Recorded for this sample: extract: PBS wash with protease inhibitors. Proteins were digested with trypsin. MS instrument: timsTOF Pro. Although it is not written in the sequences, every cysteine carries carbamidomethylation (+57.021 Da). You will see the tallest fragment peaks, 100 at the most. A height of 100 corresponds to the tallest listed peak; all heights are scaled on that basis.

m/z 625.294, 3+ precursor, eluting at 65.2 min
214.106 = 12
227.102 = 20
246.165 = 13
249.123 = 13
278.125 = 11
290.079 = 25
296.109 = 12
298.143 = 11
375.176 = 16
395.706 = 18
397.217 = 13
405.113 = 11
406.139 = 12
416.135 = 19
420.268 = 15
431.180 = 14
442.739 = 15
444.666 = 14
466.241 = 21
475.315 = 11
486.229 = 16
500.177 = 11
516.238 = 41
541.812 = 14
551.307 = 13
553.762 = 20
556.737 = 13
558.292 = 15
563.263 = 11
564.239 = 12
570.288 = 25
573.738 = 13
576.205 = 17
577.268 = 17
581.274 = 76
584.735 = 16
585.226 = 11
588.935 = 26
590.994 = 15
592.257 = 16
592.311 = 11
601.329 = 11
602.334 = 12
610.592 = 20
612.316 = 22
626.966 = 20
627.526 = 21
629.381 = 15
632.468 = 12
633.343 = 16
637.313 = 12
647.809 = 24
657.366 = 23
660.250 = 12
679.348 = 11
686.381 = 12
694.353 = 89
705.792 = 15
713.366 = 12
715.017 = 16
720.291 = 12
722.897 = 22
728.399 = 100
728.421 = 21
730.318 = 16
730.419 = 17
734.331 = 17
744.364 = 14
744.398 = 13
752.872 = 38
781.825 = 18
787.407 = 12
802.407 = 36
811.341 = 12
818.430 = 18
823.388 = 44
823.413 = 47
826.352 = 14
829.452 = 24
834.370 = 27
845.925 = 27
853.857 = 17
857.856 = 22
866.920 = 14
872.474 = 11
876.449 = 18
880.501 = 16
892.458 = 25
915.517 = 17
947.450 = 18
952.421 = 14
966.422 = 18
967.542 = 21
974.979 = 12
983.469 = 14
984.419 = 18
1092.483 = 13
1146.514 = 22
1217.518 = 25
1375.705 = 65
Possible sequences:
  APEAFLVYCEIDSFGR	0.90
Mods: only the fixed ones
Formula: C85H124N20O26S
Explained intensity: 23%
Cleavages seen: 7 of 15
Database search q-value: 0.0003
Neutral mass: 1872.860 Da
Residues whose order the peaks leave open: A1-E3, A4-F5, L6-V7, Y8-C9, S13-R16
Assigned peaks:
298.143: b3+
466.241: y4+
516.238: b5+
558.292: internal-PEAFL
563.263: y5-H2O+
564.239: y5-NH3+
573.738: y9++
581.274: y5+
657.366: internal-PEAFLV
694.353: y6+
728.399: b7+
744.364: y12-H2O++
823.388: y7+